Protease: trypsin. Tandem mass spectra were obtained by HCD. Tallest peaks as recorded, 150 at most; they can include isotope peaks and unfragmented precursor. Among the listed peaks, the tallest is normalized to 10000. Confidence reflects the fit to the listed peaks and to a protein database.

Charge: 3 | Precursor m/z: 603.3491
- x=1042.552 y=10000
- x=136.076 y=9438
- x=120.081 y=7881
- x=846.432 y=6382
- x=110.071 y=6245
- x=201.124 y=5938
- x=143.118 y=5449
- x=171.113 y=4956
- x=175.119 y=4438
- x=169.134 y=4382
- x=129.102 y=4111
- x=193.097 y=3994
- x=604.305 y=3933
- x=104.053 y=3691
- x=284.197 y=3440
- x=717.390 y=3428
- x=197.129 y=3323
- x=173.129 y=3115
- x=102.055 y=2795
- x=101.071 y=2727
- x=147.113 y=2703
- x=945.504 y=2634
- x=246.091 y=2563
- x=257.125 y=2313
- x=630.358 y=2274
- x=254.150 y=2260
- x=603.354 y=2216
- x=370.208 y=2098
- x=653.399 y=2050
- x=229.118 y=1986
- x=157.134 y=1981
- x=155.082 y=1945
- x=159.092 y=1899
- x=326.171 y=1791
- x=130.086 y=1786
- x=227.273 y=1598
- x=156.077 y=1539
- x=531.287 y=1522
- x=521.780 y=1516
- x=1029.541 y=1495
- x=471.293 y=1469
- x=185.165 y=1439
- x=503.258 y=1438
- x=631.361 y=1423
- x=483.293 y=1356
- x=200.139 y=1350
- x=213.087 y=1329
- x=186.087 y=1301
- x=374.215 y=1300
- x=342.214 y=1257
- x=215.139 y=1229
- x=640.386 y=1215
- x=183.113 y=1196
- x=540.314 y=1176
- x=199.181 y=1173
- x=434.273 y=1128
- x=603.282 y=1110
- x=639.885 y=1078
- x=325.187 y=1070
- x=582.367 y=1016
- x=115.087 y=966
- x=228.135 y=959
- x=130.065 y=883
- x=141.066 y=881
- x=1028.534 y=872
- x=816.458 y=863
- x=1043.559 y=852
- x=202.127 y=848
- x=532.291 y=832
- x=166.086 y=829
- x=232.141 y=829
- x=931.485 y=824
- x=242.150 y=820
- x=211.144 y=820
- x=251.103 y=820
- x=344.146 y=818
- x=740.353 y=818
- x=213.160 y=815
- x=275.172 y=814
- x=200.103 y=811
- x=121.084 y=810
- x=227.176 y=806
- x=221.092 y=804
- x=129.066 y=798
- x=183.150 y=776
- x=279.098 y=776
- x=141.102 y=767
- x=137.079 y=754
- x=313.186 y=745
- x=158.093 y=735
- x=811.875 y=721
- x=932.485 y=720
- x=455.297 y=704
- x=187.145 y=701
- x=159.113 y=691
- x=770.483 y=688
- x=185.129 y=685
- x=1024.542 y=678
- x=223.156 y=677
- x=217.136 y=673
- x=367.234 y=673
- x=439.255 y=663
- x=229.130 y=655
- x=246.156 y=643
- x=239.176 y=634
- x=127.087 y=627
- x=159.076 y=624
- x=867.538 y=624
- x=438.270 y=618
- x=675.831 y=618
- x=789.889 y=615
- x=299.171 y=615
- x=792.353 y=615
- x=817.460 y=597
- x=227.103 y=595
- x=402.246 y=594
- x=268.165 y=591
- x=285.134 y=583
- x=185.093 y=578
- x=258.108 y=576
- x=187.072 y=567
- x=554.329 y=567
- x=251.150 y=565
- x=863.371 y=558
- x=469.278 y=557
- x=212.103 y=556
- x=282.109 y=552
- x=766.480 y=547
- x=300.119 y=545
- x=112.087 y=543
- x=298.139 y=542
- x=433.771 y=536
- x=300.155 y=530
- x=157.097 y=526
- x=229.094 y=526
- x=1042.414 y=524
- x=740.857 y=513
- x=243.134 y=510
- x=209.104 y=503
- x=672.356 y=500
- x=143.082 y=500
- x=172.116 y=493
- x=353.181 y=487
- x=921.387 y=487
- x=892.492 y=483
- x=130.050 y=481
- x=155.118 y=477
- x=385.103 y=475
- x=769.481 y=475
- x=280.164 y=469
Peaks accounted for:
y1 +R 175.12
y2 +A 246.16
y3 +Q 374.22
y4 +E 503.26
y6 +LT 717.39
y7 +E 846.43
y8 +V 945.50
y9 +P 1042.55
y9^2 521.78
b2 +AV 171.11
b3 +L 284.20
b7 582.37
b8 +A 653.40
b9 +I 766.48
y1-NH3 158.09
y2-NH3 229.13
y9-H2O 1024.54
a2 143.12
GGA internal 186.09
GAA internal 200.10
LGG internal 228.14
GGAA internal 257.13
LGGA internal 299.17
GAAI internal 313.19
PVE internal 326.17
IPVE internal 439.26
imm. Q 101.07
imm. E 102.06
imm. R-NH3 112.09
b2 M+1 172.12
y9 M+1 1043.56
Best match: AVLLGGAAIPVELTEQAR
Posterior probability: 0.99
Could also be: none in contention
Chemical formula: C80H138N22O25
Theoretical neutral mass: 1807.0203 Da
Error: +2.8 ppm
Share of listed intensity explained: 30%
Bonds covered: 12 of 17
Precursor neutral mass: 1807.025 Da